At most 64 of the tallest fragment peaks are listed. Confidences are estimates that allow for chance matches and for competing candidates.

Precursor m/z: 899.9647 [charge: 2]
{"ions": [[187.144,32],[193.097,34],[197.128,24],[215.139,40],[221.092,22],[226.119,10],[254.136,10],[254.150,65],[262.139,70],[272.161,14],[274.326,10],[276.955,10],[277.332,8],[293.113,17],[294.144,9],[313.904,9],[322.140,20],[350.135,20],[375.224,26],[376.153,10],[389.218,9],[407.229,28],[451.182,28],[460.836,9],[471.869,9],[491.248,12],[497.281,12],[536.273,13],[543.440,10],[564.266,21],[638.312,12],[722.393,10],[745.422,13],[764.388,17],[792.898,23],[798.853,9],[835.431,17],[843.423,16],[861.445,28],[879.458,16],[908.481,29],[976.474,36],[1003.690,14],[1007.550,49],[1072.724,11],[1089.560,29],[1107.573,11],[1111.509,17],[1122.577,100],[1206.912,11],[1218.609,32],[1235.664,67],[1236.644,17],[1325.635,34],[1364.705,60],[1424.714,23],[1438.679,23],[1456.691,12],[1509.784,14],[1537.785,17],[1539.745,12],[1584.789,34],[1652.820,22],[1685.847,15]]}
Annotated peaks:
- 1122.577: y9
- 262.139: y2
- 1235.664: y10
- 254.150: b3-H2O
- 1364.705: y11
- 1007.550: y8
- 215.139: b2
- 1325.635: b11
- 193.097: int. GY-CO
- 1584.789: y13
- 187.144: a2
- 908.481: y7
- 451.182: int. TGYE
- 375.224: y3
- 197.128: b2-H2O
- 1424.714: b12
- 792.898: y13(2+)
- 221.092: int. GY
- 1652.820: b14
- 564.266: b5
- 322.140: int. TGY
- 350.135: int. GYE
- 764.388: y12(2+)
- 1537.785: b13
- 293.113: int. YE
- 843.423: y14(2+)
- 1685.847: y14
- 1509.784: a13
- 272.161: b3
- 745.422: y6
- 536.273: a5
- 491.248: int. IDVY
Ranking:
* LTGYEIDVYRDVIDK 0.99
Mods: none; Elemental formula: C81H127N19O27; Precursor mass error: -0.0 ppm; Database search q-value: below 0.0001; Source protein: Transcription termination/antitermination protein NusA (nusA, Q8KFT2); Residues: 377-391; Organism: Chlorobaculum tepidum; Precursor neutral mass: 1797.915 Da

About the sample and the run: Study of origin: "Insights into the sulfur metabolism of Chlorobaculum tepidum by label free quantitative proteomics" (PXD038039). The sample material stems from Chlorobaculum tepidum TLS. Sample conditions: material: whole cell lysate; time: 40 hours post incubation. Enzymatic digestion was performed using trypsin. Fragmentation type: HCD.